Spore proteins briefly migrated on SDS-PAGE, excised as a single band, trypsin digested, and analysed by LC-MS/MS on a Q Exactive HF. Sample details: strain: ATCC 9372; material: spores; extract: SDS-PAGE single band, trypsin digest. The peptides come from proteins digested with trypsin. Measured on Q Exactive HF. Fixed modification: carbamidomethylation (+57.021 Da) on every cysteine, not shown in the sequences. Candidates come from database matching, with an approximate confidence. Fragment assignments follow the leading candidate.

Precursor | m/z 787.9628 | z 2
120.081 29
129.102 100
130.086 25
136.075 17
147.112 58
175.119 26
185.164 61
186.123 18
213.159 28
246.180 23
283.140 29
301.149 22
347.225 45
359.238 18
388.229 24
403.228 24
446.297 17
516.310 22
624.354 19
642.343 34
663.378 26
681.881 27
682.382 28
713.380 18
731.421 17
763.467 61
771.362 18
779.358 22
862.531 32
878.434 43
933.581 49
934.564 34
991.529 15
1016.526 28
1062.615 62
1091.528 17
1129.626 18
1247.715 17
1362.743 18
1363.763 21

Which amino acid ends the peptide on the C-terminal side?
That is lysine (K).

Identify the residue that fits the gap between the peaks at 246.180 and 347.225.
The observed gap, 101.045, agrees with the residue mass of threonine (T), 101.048.

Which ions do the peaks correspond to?
y_1 +K at 147.11 | y_2 +V at 246.18 | y_3 +T at 347.23 | y_4 +V at 446.30 | y_7 +GFL at 763.47 | y_8 +V at 862.53 | y_9 +A at 933.58 | y_10 +E at 1062.62 | y_12 +GK at 1247.72 | y_13 +D at 1362.74 | y_13 2+ at 681.88 | y_14 2+ +V at 731.42 | b_2 +IV at 213.16 | b_6 at 642.34 | b_7 +A at 713.38 | b_10 +VGF at 1016.53 | b_11 +L at 1129.63 | y_1-H2O at 129.10 | y_1-NH3 at 130.09 | a_2 at 185.16 | GK internal at 186.12 | DGK internal at 301.15 | imm(F) at 120.08 | y_13 2+ iso1 at 682.38

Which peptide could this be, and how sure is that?
IVDGKEAVGFLVTVK
Probability: 0.99
Alternatives: nothing close

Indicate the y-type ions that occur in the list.
y1, y2, y3, y4, y7, y8, y9, y10, y12, y13 and y14.

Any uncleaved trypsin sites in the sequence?
n = 1; after K5.